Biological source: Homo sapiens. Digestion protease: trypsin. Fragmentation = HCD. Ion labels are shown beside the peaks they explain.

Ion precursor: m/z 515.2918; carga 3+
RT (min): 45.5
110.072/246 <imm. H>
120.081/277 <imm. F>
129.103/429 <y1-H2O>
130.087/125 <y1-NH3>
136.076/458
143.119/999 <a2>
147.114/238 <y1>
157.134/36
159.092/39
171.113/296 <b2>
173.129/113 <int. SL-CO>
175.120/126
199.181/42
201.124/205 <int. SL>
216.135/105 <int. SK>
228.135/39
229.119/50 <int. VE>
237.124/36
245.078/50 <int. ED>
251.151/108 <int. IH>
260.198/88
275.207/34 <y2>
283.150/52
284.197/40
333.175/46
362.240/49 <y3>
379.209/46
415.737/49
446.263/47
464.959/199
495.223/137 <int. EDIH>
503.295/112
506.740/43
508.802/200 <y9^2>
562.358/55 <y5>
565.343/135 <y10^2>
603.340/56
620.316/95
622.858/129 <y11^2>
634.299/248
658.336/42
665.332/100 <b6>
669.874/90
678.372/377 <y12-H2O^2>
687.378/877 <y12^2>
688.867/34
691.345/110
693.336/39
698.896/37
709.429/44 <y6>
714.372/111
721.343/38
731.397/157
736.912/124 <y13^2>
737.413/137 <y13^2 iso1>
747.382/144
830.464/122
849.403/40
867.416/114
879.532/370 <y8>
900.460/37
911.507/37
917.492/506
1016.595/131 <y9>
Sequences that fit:
- AVEDIHGLFSLSKK (confidence 0.99)
Calculated mass: 1542.8406 Da; Precursor error: +8.4 ppm; Matched intensity: 63%; Bonds covered: 11 of 13; Taxon: Homo sapiens; Measured neutral mass: 1542.854 Da; Residues the ladder does not order: G7-L8, S10-L11